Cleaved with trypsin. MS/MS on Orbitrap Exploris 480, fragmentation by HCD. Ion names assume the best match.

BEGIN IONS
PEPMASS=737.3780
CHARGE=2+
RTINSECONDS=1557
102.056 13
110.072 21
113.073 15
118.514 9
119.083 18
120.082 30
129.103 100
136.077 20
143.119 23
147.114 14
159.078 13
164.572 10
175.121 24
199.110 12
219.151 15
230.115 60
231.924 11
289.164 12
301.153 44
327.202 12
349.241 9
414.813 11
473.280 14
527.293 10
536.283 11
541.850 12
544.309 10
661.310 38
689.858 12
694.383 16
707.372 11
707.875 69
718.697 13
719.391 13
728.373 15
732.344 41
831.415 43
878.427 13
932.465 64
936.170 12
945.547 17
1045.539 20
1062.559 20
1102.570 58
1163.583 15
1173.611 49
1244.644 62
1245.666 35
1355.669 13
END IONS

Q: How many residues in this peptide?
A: It contains 15 residues.

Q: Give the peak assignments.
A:
175.121	y1+ +R
289.164	y3+ +GG
661.310	y6+ +GWE
732.344	y7+ +A
831.415	y8+ +V
932.465	y9+ +T
1045.539	y10+ +L
1102.570	y11+ +G
1173.611	y12+ +A
1244.644	y13+ +A
230.115	b2+ +TQ
301.153	b3+ +A
1355.669	y14-NH3+
728.373	prec-H2O++
102.056	Imm-E

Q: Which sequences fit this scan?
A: TQAAGLTVAGWEGGR 99%

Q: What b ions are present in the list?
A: b2 and b3.

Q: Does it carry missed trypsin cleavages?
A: None were missed.

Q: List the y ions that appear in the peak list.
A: y1, y3, y6, y7, y8, y9, y10, y11, y12 and y13.

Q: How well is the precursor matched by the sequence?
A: Taking 737.3759 as the calculated m/z, the error equals +2.9 ppm.